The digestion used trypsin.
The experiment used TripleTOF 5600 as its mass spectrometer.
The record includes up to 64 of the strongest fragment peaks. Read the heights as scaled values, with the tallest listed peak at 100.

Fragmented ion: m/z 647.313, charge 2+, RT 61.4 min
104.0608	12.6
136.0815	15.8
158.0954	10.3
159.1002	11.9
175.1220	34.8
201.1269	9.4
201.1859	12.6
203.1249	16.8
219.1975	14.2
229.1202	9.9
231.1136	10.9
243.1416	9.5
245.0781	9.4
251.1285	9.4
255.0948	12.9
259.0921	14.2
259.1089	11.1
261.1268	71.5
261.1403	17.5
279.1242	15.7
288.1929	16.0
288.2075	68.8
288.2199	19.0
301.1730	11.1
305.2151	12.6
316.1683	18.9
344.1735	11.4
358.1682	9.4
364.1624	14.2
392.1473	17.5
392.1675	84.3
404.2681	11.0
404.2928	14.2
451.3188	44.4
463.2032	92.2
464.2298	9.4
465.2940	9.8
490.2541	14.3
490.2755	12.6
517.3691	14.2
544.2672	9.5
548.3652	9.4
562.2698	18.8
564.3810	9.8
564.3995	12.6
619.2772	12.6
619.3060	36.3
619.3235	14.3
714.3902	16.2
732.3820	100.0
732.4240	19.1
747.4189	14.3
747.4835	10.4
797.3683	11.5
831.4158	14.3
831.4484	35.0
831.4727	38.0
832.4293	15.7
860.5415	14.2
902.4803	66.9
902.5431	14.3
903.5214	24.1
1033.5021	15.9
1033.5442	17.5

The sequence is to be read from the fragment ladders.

The neutral mass calculated from the precursor m/z 647.313 and charge 2+ is 1292.611 Da.

y series from the C-terminal end, starting value H2O + H+ (19.018):
y1 175.1220: +156.1042 = R
y2 288.2075: +113.0855 = L/I
y4 490.2541: +202.0466 = possibly D + S
y5 619.3060: +129.0519 = E
y6 732.3820: +113.0760 = L/I
y7 831.4484: +99.0664 = V
y8 902.4803: +71.0319 = A
Between the last y ion and the whole peptide (MH+): 391.14 = unidentified residues

With a proton (1.007) as the starting point, the b ladder from the N-terminus reads:
b2 261.1268: +260.1195 = possibly L/I + M(+15.99), or P + Y
b3 392.1675: +131.0407 = M
b4 463.2032: +71.0357 = A
b5 562.2698: +99.0666 = V

What the steps support is (260.1195 Da)MAVLE(202.0466 Da)LR; they leave the rest open. L is written for L/I.

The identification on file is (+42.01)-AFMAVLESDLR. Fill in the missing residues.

- (+42.01)-AF: calculated 260.116, observed 260.1195
- SD: calculated 202.059, observed 202.0466
The peptide's calculated mass is 1292.643 Da.

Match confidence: very high
Interpreted peaks: 158.0954 y1-17; 175.1220 y1; 229.1202 int. DL; 261.1268 b2; 288.2075 y2; 364.1624 a3; 392.1675 b3; 463.2032 b4; 490.2541 y4; 544.2672 b5-18; 562.2698 b5; 619.3060 y5; 714.3902 y6-18; 732.3820 y6; 831.4484 y7; 902.4803 y8; 1033.5442 y9